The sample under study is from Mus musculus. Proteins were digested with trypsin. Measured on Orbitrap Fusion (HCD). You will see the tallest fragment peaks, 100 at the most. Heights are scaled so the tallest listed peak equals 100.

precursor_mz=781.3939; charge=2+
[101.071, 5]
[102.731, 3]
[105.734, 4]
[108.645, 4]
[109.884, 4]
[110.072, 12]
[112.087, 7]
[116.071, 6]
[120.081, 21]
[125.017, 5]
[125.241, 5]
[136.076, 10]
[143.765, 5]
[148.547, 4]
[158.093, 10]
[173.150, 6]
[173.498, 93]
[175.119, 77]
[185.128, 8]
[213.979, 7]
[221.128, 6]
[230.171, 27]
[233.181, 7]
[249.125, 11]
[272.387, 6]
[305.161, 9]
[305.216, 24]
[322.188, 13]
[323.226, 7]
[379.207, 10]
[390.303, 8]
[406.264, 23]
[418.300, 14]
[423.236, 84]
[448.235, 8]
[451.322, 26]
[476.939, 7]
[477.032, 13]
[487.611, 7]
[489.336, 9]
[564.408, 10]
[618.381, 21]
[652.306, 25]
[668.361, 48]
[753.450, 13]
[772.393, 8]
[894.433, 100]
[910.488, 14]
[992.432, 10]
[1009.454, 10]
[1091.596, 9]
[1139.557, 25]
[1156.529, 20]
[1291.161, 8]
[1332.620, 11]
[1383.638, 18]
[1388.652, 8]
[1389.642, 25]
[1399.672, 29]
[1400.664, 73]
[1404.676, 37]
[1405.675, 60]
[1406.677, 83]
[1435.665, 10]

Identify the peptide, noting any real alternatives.
1. (+304.21)-TFDIENDTFR (prob. 99%)

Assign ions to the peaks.
175.119: y1 +R
322.188: y2 +F
423.236: y3 +T
652.306: y5 +ND
894.433: y7 +IE
1009.454: y8 +D
1156.529: y9 +F
406.264: b1 +(+304.21)-T
668.361: b3 +FD
910.488: b5 +IE
1139.557: b7 +ND
158.093: y1-NH3
305.161: y2-NH3
992.432: y8-NH3
772.393: precursor-H2O²⁺
112.087: Imm-R-NH3
120.081: Imm-F
305.216: tag ion

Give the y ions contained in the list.
y1, y2, y3, y5, y7, y8 and y9.